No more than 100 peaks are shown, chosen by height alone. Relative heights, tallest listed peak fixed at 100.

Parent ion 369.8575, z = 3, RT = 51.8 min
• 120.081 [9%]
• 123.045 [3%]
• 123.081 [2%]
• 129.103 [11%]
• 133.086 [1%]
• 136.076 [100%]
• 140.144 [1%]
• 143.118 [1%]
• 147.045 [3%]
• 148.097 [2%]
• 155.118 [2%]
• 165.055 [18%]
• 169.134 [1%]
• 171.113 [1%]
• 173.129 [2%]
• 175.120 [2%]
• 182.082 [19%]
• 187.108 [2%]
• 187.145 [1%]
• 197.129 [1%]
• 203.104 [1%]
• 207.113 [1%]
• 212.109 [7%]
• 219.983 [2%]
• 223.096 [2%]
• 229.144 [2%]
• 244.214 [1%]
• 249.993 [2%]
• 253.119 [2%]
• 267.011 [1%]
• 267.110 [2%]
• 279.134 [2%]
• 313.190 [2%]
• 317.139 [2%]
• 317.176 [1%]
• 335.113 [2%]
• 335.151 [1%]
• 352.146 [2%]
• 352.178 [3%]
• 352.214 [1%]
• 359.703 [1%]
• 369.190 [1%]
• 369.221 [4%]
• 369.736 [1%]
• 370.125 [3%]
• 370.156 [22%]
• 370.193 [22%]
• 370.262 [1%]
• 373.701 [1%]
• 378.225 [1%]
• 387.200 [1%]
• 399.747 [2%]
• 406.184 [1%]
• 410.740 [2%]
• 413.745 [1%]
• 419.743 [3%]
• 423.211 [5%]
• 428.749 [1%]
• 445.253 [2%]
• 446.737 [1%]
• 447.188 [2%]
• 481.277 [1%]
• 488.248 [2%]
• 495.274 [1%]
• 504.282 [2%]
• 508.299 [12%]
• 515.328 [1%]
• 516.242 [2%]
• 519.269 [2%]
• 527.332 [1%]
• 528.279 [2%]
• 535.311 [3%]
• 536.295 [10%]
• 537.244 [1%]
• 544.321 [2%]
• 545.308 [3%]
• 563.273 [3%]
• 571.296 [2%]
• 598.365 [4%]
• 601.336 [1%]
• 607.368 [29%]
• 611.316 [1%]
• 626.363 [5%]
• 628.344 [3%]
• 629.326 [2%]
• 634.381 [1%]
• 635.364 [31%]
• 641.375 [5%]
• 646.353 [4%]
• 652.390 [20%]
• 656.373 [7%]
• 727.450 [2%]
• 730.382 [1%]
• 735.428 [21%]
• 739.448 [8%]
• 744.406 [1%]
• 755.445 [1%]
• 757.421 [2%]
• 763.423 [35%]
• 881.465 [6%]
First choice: HERIVQYY
Estimated confidence: 99%
Mods: none
Chemical formula: C51H74N14O14
Error: -0.2 ppm
Share of listed intensity explained: 51%
Bond coverage: 6 of 7
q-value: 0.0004
Measured neutral mass: 1106.551 Da
Stretches of unproven order: H1-E2
Labelled peaks: 136.076 -> imm. Y; 182.082 -> y1; 203.104 -> b3-H2O++; 212.109 -> b3++; 267.110 -> b2; 373.701 -> b6-NH3++; 406.184 -> b3-NH3; 423.211 -> b3; 504.282 -> IVQY internal; 508.299 -> a4; 519.269 -> b4-NH3; 536.295 -> b4; 607.368 -> a5; 635.364 -> b5; 735.428 -> a6; 763.423 -> b6
Probably co-isolated: TERELKVAY, charge 3, m/z 370.20; its peaks: 253.119 -> y2; 387.200 -> b3; 516.242 -> b4; 629.326 -> b5; 757.421 -> b6

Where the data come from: Origin (species): Homo sapiens. The sample: material: lung tumor tissue; clinical group: non-small cell lung carcinoma; extract: MHC class I immunoprecipitation (W6/32), eluted peptides. The peptides were not produced by a protease digestion step. What were the spectra measured on? orbitrap.